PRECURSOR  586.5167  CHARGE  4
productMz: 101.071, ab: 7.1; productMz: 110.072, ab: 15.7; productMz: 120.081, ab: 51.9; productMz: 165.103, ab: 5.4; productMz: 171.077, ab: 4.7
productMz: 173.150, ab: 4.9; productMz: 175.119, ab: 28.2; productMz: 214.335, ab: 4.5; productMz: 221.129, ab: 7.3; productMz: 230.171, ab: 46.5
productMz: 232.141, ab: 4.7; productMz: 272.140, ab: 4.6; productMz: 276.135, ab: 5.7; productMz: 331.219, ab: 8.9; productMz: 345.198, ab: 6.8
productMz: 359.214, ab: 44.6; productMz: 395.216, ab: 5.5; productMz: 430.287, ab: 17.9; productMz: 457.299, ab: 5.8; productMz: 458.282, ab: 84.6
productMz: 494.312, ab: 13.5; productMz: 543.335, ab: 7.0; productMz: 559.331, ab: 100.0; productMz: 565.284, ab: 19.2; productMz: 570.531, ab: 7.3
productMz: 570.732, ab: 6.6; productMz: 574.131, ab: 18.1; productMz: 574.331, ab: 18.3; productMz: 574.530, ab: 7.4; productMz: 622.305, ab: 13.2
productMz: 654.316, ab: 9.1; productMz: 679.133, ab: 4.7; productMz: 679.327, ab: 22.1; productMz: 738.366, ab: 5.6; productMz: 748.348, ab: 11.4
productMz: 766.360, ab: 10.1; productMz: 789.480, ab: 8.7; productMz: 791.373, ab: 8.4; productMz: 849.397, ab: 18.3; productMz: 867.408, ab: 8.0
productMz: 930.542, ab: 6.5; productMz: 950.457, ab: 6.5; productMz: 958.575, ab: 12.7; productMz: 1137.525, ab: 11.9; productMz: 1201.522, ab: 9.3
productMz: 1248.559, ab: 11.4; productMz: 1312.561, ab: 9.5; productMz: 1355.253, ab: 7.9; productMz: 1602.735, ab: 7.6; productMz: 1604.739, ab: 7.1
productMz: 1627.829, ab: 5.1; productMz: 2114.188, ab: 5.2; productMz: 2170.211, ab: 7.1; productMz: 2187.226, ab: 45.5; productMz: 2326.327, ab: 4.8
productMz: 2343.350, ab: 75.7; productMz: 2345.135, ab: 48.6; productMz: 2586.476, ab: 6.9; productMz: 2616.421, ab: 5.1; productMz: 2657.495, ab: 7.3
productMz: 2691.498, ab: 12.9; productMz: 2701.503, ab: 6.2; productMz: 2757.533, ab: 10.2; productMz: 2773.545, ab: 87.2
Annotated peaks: 101.071 Q immonium | 110.072 H immonium | 120.081 F immonium | 175.119 y1 | 230.171 cleaved tag | 395.216 y3-CH4SO | 565.284 b3 | 622.305 b4 | 654.316 y5-CH4SO | 679.327 b5 | 738.366 a6 | 748.348 b6-H2O | 766.360 b6 | 791.373 y6-CH4SO | 849.397 b7-H2O | 867.408 b7 | 1137.525 y10-CH4SO | 1201.522 y10 | 1312.561 y11-NH3
Assignment: (tmt)-YGDGGSTFQSTTGHC(cam)VHM(ox)R
Certainty: 0.90
Chemical formula: C94[13C]4H148N29[15N]O33S2; Calculated monoisotopic mass: 2342.0371 Da; Error: +0.3 ppm; Backbone bonds with an ion: 7 of 18; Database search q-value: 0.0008; Organism: Homo sapiens; Precursor neutral mass: 2342.038 Da; Order not shown by the fragments: Y1-D3, F8-Q9, S10-M18

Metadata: In terms of species, the sample is from Homo sapiens. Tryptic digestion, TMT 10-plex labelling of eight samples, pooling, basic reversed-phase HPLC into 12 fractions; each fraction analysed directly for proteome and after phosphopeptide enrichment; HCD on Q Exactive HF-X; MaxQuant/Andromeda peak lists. The proteins were cleaved with trypsin. Instrument of acquisition: Q Exactive HF-X. The peak lists were processed by MaxQuant, which moves fragments of known charge to their 1+ m/z.